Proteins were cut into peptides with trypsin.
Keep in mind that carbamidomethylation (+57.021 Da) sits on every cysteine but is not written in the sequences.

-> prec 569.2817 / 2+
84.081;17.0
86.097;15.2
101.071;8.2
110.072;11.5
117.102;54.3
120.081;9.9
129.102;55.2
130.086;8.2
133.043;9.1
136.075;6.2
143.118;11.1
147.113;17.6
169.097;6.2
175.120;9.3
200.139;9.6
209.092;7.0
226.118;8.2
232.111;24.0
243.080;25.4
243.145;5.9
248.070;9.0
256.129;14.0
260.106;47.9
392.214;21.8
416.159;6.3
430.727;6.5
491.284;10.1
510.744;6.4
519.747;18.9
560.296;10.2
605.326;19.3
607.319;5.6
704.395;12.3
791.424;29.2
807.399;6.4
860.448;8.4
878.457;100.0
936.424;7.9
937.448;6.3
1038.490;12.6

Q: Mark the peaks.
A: [(84.081, "immonium K-NH3"), (129.102, "y1-H2O"), (130.086, "y1-NH3"), (133.043, "immonium C(cam)"), (147.113, "y1"), (232.111, "a2"), (248.070, "internal-CS"), (260.106, "b2"), (392.214, "y4"), (416.159, "b4-H2O"), (430.727, "y9-H2O(2+)"), (491.284, "y5"), (510.744, "y10-H2O(2+)"), (519.747, "y10(2+)"), (605.326, "y6"), (704.395, "y7"), (791.424, "y8"), (860.448, "y9-H2O"), (878.457, "y9"), (1038.490, "y10")]

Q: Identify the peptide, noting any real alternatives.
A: VCSSVNVGSTK
Confidence: very strong, 99%

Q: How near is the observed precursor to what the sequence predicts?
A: That is an error of -0.6 ppm, since the calculated m/z is 569.2821.

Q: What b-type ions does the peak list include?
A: b2.

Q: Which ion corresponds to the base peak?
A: The peak at m/z 878.457 is assigned to y9, which represents the last 9 residues (SSVNVGSTK), charge 1+.